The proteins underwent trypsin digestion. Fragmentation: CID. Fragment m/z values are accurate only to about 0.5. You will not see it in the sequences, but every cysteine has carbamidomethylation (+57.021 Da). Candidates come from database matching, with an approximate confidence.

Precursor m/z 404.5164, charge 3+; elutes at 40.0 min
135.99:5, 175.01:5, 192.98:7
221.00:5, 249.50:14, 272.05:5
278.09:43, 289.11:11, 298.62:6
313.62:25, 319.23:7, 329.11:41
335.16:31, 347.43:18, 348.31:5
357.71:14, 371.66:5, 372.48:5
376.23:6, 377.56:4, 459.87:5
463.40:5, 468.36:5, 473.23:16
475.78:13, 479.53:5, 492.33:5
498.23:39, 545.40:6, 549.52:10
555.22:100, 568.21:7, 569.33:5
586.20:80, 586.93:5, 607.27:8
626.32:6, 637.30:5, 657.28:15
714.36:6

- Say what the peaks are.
  135.99: imm Y, 249.50: y3^2+, 278.09: y4^2+, 313.62: y5^2+, 329.11: b6^2+, 335.16: y2, 357.71: b7^2+, 473.23: b4, 492.33: y8^2+, 498.23: y3, 549.52: y9^2+, 555.22: y4, 586.20: b5, 626.32: y5, 657.28: b6, 714.36: b7

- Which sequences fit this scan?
  LDEDLAGYCR, probability 0.99

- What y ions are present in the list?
  y2, y3, y4, y5, y8 and y9.